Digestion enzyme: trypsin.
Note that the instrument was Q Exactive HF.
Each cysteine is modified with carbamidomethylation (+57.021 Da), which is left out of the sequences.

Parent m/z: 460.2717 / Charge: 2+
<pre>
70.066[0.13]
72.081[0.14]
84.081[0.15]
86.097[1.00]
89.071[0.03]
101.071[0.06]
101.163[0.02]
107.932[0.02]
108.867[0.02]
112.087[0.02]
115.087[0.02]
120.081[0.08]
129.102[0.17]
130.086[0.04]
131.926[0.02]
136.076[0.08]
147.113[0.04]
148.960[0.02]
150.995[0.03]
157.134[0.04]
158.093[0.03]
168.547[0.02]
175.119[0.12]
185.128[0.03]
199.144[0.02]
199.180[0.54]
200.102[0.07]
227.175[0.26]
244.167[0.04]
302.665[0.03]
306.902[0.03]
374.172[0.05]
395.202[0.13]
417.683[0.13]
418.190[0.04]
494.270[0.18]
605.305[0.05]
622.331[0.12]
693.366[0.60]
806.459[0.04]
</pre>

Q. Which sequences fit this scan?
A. LLAQVGYR
Probability: 0.99

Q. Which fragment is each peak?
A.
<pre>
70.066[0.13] ?
72.081[0.14] imm. V
84.081[0.15] ?
86.097[1.00] imm. L/I
89.071[0.03] ?
101.071[0.06] imm. Q
101.163[0.02] ?
107.932[0.02] ?
108.867[0.02] ?
112.087[0.02] imm. R-NH3
115.087[0.02] ?
120.081[0.08] ?
129.102[0.17] ?
130.086[0.04] ?
131.926[0.02] ?
136.076[0.08] imm. Y
147.113[0.04] ?
148.960[0.02] ?
150.995[0.03] ?
157.134[0.04] LA-CO internal
158.093[0.03] y(1)-NH3
168.547[0.02] ?
175.119[0.12] y(1)
185.128[0.03] LA internal
199.144[0.02] ?
199.180[0.54] a(2)
200.102[0.07] AQ internal
227.175[0.26] b(2)
244.167[0.04] ?
302.665[0.03] ?
306.902[0.03] ?
374.172[0.05] ?
395.202[0.13] y(3)
417.683[0.13] ?
418.190[0.04] ?
494.270[0.18] y(4)
605.305[0.05] y(5)-NH3
622.331[0.12] y(5)
693.366[0.60] y(6)
806.459[0.04] ?
</pre>